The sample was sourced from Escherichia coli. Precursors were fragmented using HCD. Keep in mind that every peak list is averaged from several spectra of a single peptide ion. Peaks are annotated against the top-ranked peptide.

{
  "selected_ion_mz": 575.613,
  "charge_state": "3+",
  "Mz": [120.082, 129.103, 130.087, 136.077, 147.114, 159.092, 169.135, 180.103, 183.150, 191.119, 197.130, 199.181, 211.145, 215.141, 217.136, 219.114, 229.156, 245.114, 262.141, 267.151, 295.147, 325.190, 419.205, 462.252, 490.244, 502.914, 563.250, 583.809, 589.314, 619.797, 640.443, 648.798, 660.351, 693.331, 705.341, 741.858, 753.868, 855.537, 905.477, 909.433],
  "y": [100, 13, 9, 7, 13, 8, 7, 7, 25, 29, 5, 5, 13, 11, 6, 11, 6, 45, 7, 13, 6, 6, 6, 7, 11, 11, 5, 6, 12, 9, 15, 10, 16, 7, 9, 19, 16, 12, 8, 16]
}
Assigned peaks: {"147.114": "y1 +K", "262.141": "y2 +D", "909.433": "y8", "648.798": "y11 2+ +NSW", "705.341": "y12 2+ +L", "753.868": "y13 2+ +P", "502.914": "y13 3+", "219.114": "b2 +FA", "129.103": "y1-H2O", "130.087": "y1-NH3", "245.114": "y2-NH3", "191.119": "a2", "183.150": "int PL-CO", "211.145": "int PL", "325.190": "int PLN", "120.082": "imm(F)", "159.092": "imm(W)"}
Peptide: FAPLNSWPDNVSLDK and a sodium ion in place of a proton (+21.982 Da), position not fixed by the fragments
Conf.: 0.99
Protein: Catalase-peroxidase (katG, P13029)
Position in protein: 127-141